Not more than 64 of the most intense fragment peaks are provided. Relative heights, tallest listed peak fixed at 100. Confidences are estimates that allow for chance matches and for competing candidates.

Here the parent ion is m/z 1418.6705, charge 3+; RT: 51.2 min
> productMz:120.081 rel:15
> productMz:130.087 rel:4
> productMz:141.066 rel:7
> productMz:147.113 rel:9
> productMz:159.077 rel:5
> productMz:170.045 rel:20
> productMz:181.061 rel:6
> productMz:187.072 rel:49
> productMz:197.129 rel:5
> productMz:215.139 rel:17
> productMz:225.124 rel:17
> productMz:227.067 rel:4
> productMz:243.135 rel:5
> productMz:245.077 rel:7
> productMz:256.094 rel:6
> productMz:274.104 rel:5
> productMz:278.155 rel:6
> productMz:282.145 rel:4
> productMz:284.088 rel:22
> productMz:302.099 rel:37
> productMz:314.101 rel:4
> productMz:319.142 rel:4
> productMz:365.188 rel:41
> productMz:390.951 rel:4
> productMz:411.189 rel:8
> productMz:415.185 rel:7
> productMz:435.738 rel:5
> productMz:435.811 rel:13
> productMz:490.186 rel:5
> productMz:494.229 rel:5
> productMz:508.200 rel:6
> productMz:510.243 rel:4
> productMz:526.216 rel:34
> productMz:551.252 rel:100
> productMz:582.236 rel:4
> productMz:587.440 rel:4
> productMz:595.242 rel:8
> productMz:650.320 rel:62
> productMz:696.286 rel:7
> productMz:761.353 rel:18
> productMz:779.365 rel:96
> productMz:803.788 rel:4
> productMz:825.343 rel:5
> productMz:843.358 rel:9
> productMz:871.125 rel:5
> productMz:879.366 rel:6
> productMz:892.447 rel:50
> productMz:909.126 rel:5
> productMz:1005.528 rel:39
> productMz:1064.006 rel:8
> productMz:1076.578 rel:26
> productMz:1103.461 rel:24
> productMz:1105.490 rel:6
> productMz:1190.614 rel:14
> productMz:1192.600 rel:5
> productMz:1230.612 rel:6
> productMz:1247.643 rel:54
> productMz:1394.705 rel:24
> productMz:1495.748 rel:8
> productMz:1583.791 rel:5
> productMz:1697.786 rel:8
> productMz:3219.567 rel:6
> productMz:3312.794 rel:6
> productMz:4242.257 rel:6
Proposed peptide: TGYPQTEGLLGDC[Carbamidomethyl]M[Oxidation]LKYGKELGEDSTFGNALIEVGESMK (90%)
Molecular formula: C183H289N45O65S3; Theoretical neutral mass: 4252.9854 Da; Precursor mass error: +1.0 ppm; Share of listed intensity explained: 76%; Cleavages seen: 15 of 38; Measured neutral mass: 4252.990 Da
What each peak is:
> productMz:120.081 rel:15 id:imm F
> productMz:130.087 rel:4 id:y1-NH3
> productMz:141.066 rel:7 id:b2-H2O
> productMz:147.113 rel:9 id:y1
> productMz:159.077 rel:5 id:b2
> productMz:170.045 rel:20 id:unassigned
> productMz:181.061 rel:6 id:unassigned
> productMz:187.072 rel:49 id:int(EG)
> productMz:197.129 rel:5 id:unassigned
> productMz:215.139 rel:17 id:int(EL-CO)
> productMz:225.124 rel:17 id:int(EL-H2O)
> productMz:227.067 rel:4 id:int(ED-H2O)
> productMz:243.135 rel:5 id:int(EL)
> productMz:245.077 rel:7 id:int(ED)
> productMz:256.094 rel:6 id:int(GES-H2O)
> productMz:274.104 rel:5 id:int(GES)
> productMz:278.155 rel:6 id:y2
> productMz:282.145 rel:4 id:unassigned
> productMz:284.088 rel:22 id:int(GED-H2O)
> productMz:302.099 rel:37 id:int(GED)
> productMz:314.101 rel:4 id:unassigned
> productMz:319.142 rel:4 id:int(FGN)
> productMz:365.188 rel:41 id:y3
> productMz:390.951 rel:4 id:unassigned
> productMz:411.189 rel:8 id:unassigned
> productMz:415.185 rel:7 id:int(LGED)
> productMz:435.738 rel:5 id:unassigned
> productMz:435.811 rel:13 id:unassigned
> productMz:490.186 rel:5 id:unassigned
> productMz:494.229 rel:5 id:y4
> productMz:508.200 rel:6 id:unassigned
> productMz:510.243 rel:4 id:unassigned
> productMz:526.216 rel:34 id:unassigned
> productMz:551.252 rel:100 id:y5
> productMz:582.236 rel:4 id:unassigned
> productMz:587.440 rel:4 id:unassigned
> productMz:595.242 rel:8 id:unassigned
> productMz:650.320 rel:62 id:y6
> productMz:696.286 rel:7 id:unassigned
> productMz:761.353 rel:18 id:y7-H2O
> productMz:779.365 rel:96 id:y7
> productMz:803.788 rel:4 id:unassigned
> productMz:825.343 rel:5 id:unassigned
> productMz:843.358 rel:9 id:unassigned
> productMz:871.125 rel:5 id:unassigned
> productMz:879.366 rel:6 id:unassigned
> productMz:892.447 rel:50 id:y8
> productMz:909.126 rel:5 id:unassigned
> productMz:1005.528 rel:39 id:y9
> productMz:1064.006 rel:8 id:unassigned
> productMz:1076.578 rel:26 id:y10
> productMz:1103.461 rel:24 id:unassigned
> productMz:1105.490 rel:6 id:unassigned
> productMz:1190.614 rel:14 id:y11
> productMz:1192.600 rel:5 id:unassigned
> productMz:1230.612 rel:6 id:y12-NH3
> productMz:1247.643 rel:54 id:y12
> productMz:1394.705 rel:24 id:y13
> productMz:1495.748 rel:8 id:y14
> productMz:1583.791 rel:5 id:unassigned
> productMz:1697.786 rel:8 id:unassigned
> productMz:3219.567 rel:6 id:unassigned
> productMz:3312.794 rel:6 id:unassigned
> productMz:4242.257 rel:6 id:unassigned

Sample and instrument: The sample analysed here came from Homo sapiens. Precursors were fragmented using HCD.